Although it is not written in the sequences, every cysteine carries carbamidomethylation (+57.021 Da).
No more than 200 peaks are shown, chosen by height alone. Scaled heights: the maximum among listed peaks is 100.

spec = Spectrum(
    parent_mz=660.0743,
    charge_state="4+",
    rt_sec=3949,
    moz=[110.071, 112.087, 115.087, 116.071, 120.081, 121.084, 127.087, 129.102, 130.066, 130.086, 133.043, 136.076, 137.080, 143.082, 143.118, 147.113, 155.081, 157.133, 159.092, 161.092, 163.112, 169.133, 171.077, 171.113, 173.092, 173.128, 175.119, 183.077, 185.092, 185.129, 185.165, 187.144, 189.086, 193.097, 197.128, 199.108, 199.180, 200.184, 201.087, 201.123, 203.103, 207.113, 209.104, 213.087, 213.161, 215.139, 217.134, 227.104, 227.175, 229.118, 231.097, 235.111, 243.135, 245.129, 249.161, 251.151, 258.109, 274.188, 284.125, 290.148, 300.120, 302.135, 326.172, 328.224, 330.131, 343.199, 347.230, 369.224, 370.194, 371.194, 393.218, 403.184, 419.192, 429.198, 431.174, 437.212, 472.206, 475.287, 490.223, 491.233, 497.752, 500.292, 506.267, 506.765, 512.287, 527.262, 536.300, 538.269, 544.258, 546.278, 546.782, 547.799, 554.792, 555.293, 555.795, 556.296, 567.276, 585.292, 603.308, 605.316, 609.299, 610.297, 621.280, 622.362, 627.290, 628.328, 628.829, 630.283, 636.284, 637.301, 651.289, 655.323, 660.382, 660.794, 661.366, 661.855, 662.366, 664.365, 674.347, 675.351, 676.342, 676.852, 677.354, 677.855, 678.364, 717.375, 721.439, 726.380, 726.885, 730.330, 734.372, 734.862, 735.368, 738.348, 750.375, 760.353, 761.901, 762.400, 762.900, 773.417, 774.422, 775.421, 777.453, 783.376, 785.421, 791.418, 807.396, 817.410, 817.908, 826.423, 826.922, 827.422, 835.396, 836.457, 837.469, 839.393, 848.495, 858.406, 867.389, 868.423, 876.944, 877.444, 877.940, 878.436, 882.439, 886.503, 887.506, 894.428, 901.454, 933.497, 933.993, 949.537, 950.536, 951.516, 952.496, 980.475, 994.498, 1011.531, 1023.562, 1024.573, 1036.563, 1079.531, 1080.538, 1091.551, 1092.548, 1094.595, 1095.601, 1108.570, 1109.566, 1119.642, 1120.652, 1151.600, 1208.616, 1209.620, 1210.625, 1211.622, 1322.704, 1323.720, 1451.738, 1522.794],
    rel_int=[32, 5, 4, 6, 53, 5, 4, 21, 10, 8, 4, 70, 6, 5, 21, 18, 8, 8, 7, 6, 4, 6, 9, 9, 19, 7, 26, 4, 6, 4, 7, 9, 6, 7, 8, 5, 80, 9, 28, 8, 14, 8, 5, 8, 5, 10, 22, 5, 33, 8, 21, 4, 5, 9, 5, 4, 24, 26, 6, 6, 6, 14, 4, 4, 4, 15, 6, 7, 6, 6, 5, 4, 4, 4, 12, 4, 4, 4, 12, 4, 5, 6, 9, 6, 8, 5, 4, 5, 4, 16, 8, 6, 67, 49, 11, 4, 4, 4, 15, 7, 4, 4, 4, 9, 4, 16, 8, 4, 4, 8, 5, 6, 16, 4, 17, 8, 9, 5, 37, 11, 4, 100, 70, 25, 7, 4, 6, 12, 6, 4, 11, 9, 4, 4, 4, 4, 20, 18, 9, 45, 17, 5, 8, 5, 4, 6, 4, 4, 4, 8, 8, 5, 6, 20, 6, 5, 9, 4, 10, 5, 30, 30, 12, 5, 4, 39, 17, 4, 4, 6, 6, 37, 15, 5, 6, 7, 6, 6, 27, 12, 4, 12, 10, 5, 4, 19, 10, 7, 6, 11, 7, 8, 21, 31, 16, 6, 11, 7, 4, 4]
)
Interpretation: STEATLSFGYLDPFPPEERPEVR, probability 99%
Molecular formula: C119H177N29O39; Theoretical neutral mass: 2636.2758 Da; Error: -2.9 ppm; Share of listed intensity explained: 33%; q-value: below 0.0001; Source protein: Contactin-1 (CNTN1, G1SX46); Position in protein: 125-147; Protein's organism: Oryctolagus cuniculus
Ion assignments:
- 175.119: y1
- 274.188: y2
- 500.292: y4
- 785.421: y6
- 393.218: y6++
- 1011.531: y8
- 506.267: y8++
- 1108.570: y9
- 554.792: y9++
- 370.194: y9+++
- 628.328: y10++
- 676.852: y11++
- 734.372: y12++
- 750.375: y19+++
- 189.086: b2
- 490.223: b5
- 603.308: b6
- 894.428: b9
- 994.498: y8-NH3
- 497.752: y8-NH3++
- 1091.551: y9-NH3
- 546.278: y9-NH3++
- 1151.600: y20-H2O++
- 171.077: b2-H2O
- 300.120: b3-H2O
- 472.206: b5-H2O
- 585.292: b6-H2O
- 161.092: a2
- 284.125: TEA-H2O internal
- 302.135: TEA internal
- 326.172: LDP internal
- 403.184: TEAT internal
- 609.299: PPEER internal
- 738.348: PEERPE internal
- 112.087: Imm-R-NH3
- 120.081: Imm-F
- 136.076: Imm-Y
- 121.084: Imm-F isotope
- 137.080: Imm-Y isotope
- 506.765: y8++ isotope
- 546.782: y9-NH3++ isotope
- 555.293: y9++ isotope
- 555.795: y9++ 2nd isotope
- 556.296: y9++ 3rd isotope
- 628.829: y10++ isotope
- 677.354: y11++ isotope
- 677.855: y11++ 2nd isotope
- 1092.548: y9-NH3 isotope
- 1109.566: y9 isotope
Probable co-eluting peptide: ILTEAEIDAHLVALAERD (3+), giving b2 227.175, y2 290.148, b3 328.224, y3 419.192, y6 674.347, y7 773.417, y8 886.503, y9 1023.562, y10 1094.595, y11 1209.620, y12 1322.704, y14 1522.794

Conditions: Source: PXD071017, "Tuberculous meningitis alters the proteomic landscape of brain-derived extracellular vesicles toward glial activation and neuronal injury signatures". Sample origin: Oryctolagus cuniculus. Sample details: material: brain-derived extracellular vesicles. Protein digestion was performed with trypsin. The data come from Orbitrap Exploris 240.